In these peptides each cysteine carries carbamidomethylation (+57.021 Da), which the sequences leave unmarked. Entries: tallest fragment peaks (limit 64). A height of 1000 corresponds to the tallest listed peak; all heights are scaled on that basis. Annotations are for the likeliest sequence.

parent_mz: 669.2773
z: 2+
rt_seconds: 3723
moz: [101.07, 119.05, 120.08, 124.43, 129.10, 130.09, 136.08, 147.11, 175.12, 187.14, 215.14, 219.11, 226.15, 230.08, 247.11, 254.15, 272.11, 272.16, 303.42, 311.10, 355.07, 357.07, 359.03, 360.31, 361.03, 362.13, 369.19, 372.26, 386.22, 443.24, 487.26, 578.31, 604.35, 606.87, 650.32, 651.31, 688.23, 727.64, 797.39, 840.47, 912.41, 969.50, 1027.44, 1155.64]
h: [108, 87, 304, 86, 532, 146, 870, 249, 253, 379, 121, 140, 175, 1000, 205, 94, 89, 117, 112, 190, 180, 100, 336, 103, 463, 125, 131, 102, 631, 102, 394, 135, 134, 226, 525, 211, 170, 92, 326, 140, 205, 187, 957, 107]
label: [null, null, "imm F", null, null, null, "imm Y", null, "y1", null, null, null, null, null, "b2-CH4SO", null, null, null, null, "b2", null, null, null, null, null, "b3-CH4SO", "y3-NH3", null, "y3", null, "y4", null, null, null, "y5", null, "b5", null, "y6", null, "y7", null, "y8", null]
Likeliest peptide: YM(ox)DDFYTPNR
Match probability: 99%
Modified residues: oxidation on M2
Formula: C59H80N14O20S
Monoisotopic mass: 1336.5394 Da
Cleavages seen: 7 of 9
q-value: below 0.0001
Organism: Bacillus atrophaeus
Neutral mass: 1336.540 Da
Residues the ladder does not order: Y1-M2, P8-N9

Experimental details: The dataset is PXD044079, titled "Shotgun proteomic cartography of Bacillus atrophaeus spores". Sample source (organism): Bacillus atrophaeus ATCC 9372. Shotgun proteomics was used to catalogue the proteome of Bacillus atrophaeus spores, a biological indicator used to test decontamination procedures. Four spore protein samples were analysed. Experimental condition: strain: ATCC 9372; material: spores; extract: SDS-PAGE single band, trypsin digest. Proteins were subjected to digestion with trypsin. For these measurements the instrument was Q Exactive HF.